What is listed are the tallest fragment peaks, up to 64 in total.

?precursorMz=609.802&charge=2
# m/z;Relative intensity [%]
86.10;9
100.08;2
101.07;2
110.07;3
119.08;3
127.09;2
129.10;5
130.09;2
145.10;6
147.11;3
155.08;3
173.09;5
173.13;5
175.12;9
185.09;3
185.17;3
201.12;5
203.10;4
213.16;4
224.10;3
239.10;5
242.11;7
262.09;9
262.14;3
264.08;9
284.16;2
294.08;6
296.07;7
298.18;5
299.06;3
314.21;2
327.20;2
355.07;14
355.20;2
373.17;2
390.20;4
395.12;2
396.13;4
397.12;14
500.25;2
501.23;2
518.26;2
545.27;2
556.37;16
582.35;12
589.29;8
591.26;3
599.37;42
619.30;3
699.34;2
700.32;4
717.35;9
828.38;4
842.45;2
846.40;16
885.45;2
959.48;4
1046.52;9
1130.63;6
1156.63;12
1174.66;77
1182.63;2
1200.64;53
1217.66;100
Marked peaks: 86.10 immonium L/I, 101.07 immonium Q, 129.10 y1-H2O+, 130.09 y1-NH3+, 145.10 a2+, 147.11 y1+, 155.08 b2-H2O+, 173.09 b2+, 242.11 b3-H2O+, 262.14 y2+, 355.20 b4-H2O+, 373.17 y3-NH3+, 390.20 y3+, 500.25 y4-H2O+, 501.23 y4-NH3+, 518.26 y4+, 589.29 y5+, 699.34 y6-H2O+, 700.32 y6-NH3+, 717.35 y6+, 828.38 y7-H2O+, 846.40 y7+, 959.48 y8+, 1046.52 y9+
Top candidate: ATSLEQAQQDK (firm)
Intensity explained: 20%
Backbone bonds with an ion: 9 of 10
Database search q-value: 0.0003
Source protein: Cyclopropane-fatty-acyl-phospholipid synthase (cfa, A0A7H8UHV2)
Observed mass: 1217.589 Da

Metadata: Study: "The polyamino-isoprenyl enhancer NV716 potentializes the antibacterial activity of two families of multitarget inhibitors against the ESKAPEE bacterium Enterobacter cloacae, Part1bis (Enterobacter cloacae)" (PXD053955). Biological source: Enterobacter cloacae. Experimental condition: strain: ATCC 23355; material: cell lysate; extract: streptavidin enrichment of click-labelled proteins. The protease used was trypsin. Run on Q Exactive Plus. Fragment m/z values are singly charged equivalents where a charge could be assigned, and as recorded otherwise.